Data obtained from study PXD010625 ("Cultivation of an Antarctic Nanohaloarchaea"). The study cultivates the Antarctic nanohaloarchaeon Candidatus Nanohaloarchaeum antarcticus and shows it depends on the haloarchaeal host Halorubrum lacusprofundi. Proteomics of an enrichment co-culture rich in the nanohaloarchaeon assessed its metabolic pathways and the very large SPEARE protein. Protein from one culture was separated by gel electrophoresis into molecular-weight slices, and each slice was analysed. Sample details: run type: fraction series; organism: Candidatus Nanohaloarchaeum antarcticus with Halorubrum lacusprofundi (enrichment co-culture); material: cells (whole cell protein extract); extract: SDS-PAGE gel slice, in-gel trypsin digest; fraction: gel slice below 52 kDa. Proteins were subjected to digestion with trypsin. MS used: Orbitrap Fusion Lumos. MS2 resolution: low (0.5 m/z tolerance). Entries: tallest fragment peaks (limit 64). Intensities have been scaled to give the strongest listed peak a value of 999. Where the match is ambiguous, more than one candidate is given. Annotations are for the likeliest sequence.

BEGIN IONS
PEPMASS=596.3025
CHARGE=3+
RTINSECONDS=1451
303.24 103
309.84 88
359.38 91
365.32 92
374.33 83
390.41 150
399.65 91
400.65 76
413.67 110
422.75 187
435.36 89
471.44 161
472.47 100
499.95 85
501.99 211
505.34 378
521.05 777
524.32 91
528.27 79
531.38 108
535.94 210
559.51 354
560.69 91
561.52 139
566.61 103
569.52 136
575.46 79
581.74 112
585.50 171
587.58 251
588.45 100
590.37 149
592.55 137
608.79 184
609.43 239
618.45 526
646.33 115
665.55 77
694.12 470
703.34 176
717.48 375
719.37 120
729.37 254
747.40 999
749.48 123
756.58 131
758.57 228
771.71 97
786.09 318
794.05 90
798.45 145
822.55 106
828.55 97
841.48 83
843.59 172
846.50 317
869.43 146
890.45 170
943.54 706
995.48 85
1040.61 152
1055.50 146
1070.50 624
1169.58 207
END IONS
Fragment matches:
  303.24 y2
  390.41 y3
  505.34 y4
  618.45 y5
  717.48 y6
  359.38 y6^2+
  846.50 y7
  943.54 y8
  1040.61 y9
  521.05 y9^2+
  786.09 y14^2+
  843.59 y15^2+
  575.46 b5
  646.33 b6
  747.40 b7
  374.33 b7^2+
  422.75 b8^2+
  471.44 b9^2+
  1070.50 b10
  535.94 b10^2+
  1169.58 b11
  585.50 b11^2+
  729.37 b7-18
  719.37 a7
  590.37 precursor-18^3+
Peptide: TDSDRATPPEVLDSKR
Assignment confidence: near certain
Elemental formula: C73H123N23O29
Share of listed intensity explained: 58%
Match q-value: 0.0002
Observed mass: 1785.886 Da
Residues the ladder does not order: S3-R5, K15-R16